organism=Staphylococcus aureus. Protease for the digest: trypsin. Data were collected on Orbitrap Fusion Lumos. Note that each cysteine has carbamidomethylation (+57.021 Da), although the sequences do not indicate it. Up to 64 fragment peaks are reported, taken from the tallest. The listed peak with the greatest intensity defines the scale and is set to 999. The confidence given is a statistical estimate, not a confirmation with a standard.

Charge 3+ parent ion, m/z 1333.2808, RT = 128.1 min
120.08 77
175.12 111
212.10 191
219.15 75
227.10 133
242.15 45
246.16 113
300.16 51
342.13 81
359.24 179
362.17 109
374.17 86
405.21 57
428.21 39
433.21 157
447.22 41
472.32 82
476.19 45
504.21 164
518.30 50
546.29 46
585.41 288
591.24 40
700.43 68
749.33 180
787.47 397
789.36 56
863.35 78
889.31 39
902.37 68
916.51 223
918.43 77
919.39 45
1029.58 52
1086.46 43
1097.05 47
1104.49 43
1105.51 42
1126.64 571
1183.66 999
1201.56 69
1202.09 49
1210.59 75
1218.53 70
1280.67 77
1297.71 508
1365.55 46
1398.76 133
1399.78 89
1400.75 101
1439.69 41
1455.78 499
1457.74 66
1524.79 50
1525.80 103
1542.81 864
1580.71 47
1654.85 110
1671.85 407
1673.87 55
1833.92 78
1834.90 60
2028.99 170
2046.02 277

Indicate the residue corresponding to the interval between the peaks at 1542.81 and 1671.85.
A gap of 129.04 fits glutamate (E), residue mass 129.04.

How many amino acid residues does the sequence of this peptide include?
Length: 35 residues.

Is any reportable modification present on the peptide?
Yes (oxidation on M11).

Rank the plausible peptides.
FVDAIQDEWNM(+15.99)VDPEFPNYESGTNGPLESDLLLAR (good)

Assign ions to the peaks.
120.08 → Imm-F
175.12 → y1
212.10 → int. PN
219.15 → a2
227.10 → int. PE
242.15 → int. IQ
246.16 → y2
300.16 → int. DAI
342.13 → int. DPE
359.24 → y3
362.17 → b3
374.17 → int. PEF
405.21 → a4
428.21 → int. DAIQ
433.21 → b4
472.32 → y4
504.21 → int. PNYE
518.30 → a5
546.29 → b5
585.41 → y5
591.24 → int. PNYES
700.43 → y6
787.47 → y7
916.51 → y8
918.43 → b8
1029.58 → y9
1097.05 → y20++
1104.49 → b9
1126.64 → y10
1183.66 → y11
1201.56 → y22-NH3++
1218.53 → b10
1280.67 → y12-NH3
1297.71 → y12
1398.76 → y13
1455.78 → y14
1524.79 → y15-H2O
1542.81 → y15
1671.85 → y16
1834.90 → y17
2028.99 → y19-NH3
2046.02 → y19

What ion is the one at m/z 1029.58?
The peak at m/z 1029.58 is the ion y9, which here means the last 9 residues (LESDLLLAR), charge 1+.